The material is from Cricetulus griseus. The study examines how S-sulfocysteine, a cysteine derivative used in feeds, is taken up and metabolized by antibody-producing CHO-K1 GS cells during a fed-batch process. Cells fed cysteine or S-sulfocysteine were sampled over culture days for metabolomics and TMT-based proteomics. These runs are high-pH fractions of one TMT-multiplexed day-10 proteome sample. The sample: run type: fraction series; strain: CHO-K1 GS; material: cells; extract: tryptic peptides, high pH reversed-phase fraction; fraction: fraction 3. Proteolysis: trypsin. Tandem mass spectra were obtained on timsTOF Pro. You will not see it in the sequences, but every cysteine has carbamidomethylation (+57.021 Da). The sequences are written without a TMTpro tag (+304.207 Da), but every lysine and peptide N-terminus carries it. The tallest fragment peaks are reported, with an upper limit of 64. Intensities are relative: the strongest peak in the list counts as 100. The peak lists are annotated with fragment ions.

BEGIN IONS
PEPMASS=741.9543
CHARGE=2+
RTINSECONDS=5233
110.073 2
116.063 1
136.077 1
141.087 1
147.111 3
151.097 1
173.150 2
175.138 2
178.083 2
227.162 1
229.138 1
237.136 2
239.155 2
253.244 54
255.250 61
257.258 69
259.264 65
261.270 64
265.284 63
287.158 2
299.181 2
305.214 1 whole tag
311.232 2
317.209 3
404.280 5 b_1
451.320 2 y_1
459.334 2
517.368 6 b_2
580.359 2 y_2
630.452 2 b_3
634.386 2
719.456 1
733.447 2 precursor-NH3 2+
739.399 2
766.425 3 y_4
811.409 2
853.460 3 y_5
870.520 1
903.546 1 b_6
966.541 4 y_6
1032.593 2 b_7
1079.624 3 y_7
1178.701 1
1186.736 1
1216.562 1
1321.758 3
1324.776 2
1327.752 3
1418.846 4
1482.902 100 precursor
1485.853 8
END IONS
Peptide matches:
- VIISGEEK	0.90
Molecular formula: C54[13C]14H117N11[15N]4O20
Calculated mass: 1481.8950 Da
Explained intensity: 24%